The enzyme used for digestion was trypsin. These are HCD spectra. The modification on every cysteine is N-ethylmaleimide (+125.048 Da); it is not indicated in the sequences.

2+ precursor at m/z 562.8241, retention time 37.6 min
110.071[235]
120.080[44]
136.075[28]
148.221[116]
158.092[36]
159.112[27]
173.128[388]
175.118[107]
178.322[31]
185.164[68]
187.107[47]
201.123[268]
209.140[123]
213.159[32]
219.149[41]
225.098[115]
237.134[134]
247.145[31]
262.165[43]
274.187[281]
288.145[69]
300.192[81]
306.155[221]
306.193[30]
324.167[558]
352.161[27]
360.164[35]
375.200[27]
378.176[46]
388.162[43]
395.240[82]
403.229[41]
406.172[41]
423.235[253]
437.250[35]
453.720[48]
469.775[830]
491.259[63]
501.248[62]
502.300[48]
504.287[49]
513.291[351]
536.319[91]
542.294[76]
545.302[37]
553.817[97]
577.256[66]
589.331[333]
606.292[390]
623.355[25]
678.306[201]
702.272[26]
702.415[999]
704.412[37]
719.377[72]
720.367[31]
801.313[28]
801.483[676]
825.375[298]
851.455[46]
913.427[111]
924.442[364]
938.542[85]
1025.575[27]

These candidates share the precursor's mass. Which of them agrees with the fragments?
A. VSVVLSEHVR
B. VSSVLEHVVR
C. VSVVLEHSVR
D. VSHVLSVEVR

D
Matching b and y ions: 8 for A, 8 for B, 8 for C and 17 for D.

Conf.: confident, 99%
Peak labels:
110.071,immonium H
158.092,y1-NH3
159.112,a2
173.128,int. LS-CO
175.118,y1
185.164,int. VL-CO
187.107,b2
201.123,int. LS
209.140,int. HV-CO
213.159,int. VL
225.098,int. SH
237.134,int. HV
274.187,y2
300.192,int. VLS
306.155,b3-H2O
324.167,b3
395.240,a4
403.229,y3
423.235,b4
437.250,int. SHVL
469.775,y8(2+)
502.300,y4
504.287,y9-H2O(2+)
513.291,y9(2+)
536.319,b5
553.817,p-H2O(2+)
589.331,y5
623.355,b6
702.415,y6
704.412,b7-H2O
801.483,y7
851.455,b8
938.542,y8
1025.575,y9